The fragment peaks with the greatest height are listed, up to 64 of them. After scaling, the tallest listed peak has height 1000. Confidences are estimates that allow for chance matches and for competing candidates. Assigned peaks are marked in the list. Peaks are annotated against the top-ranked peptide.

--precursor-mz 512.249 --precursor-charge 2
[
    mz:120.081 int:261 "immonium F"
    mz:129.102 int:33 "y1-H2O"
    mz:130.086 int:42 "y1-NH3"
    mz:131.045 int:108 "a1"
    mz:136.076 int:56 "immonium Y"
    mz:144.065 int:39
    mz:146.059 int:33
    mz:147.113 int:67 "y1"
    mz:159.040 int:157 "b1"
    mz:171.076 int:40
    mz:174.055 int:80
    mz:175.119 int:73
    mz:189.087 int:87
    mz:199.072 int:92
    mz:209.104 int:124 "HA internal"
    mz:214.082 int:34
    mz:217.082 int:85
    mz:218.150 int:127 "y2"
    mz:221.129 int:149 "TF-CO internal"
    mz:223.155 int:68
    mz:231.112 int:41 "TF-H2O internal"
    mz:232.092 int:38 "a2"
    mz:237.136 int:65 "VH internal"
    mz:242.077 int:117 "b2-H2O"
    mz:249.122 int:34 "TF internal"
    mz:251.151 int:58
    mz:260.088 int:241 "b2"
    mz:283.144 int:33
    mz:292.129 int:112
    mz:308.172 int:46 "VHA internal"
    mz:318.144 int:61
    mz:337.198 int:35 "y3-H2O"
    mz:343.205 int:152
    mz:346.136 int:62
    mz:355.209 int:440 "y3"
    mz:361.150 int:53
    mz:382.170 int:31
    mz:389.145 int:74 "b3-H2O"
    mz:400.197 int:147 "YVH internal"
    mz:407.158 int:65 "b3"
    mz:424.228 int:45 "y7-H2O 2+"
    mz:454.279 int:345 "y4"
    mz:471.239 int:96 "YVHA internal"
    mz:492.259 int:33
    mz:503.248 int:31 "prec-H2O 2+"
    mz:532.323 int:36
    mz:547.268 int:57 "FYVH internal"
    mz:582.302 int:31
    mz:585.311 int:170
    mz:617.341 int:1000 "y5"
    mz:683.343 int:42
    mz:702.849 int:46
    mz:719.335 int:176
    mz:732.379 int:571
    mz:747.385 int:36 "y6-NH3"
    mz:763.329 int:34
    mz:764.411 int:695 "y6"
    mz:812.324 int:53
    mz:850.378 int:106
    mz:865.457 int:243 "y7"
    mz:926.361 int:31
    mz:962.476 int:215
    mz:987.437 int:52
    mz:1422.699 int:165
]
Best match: (carb)-DTFYVHAK [strong, 90%]
Molecular formula: C47H66N12O14
Precursor neutral mass: 1022.483 Da
Order not fixed by the main ion series: none

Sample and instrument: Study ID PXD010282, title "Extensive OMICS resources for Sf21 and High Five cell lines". Organisms in this study: Spodoptera frugiperda and Trichoplusia ni. The sample: strain: High Five; material: cells; extract: tryptic peptides, high pH reversed-phase prefractionated; method: MaxQuant Andromeda peak list, HCD FTMS. Protein cleavage by trypsin. The software merged each recognised isotope cluster into one peak at charge 1.